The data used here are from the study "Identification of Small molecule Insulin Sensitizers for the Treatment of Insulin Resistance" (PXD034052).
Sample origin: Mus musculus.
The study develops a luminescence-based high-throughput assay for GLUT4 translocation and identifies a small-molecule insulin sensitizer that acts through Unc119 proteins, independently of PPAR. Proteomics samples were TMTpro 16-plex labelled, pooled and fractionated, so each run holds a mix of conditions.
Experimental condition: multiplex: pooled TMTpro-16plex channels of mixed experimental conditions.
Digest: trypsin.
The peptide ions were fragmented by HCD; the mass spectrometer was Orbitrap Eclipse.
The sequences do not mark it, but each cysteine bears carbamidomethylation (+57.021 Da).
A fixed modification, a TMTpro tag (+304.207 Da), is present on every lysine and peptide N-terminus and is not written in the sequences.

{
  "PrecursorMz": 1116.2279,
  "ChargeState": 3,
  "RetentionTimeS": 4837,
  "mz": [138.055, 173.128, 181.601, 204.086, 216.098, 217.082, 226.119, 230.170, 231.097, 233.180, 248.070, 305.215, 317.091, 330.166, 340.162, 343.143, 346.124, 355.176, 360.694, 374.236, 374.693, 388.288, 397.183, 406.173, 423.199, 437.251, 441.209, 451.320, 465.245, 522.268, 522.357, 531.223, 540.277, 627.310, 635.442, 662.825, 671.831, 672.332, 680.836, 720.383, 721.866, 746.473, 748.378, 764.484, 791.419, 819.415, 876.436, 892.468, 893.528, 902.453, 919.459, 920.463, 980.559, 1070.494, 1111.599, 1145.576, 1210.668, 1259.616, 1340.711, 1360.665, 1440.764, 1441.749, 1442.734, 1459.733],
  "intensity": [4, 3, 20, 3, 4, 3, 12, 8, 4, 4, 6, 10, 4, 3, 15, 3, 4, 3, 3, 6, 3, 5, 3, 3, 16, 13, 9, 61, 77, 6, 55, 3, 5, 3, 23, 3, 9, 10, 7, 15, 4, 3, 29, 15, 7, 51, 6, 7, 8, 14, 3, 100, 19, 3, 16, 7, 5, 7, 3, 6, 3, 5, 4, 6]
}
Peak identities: 451.32 is y1 +K, 522.36 is y2 +A, 635.44 is y3 +L, 764.48 is y4 +E, 893.53 is y5 +E, 980.56 is y6 +S, 1111.60 is y7 +M, 1210.67 is y8 +V, 1440.76 is y10 +TE, 465.25 is b1 +C, 748.38 is b3 +PW, 819.42 is b4 +A, 920.46 is b5 +T, 1145.58 is b7 +PQ, 1259.62 is b8 +N, 1360.67 is b9 +T, 1459.73 is b10 +V, 746.47 is y4-H2O, 374.24 is y4-NH3++, 902.45 is b5-H2O, 437.25 is a1, 720.38 is a3, 791.42 is a4, 892.47 is a5, 216.10 is int(NT), 217.08 is int(SE), 226.12 is int(PQ), 231.10 is int(TE), 248.07 is int(SC), 330.17 is int(TEV), 340.16 is int(PQN), 346.12 is int(SEE), 355.18 is int(PWA), 441.21 is int(TPQN), 540.28 is int(PQNTV), 627.31 is int(PQNTVS), 305.22 is intact tag
Suggested sequence: CPWATPQNTVSCSLTEVMSEELAK (confidence 0.99)
Modified residues: only the fixed ones
Elemental formula: C131[13C]14H234N32[15N]4O47S3
Monoisotopic mass: 3345.6540 Da
Mass error: +2.3 ppm
Matched intensity: 81%
Bonds covered: 17 of 23
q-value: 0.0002
Taxon: Mus musculus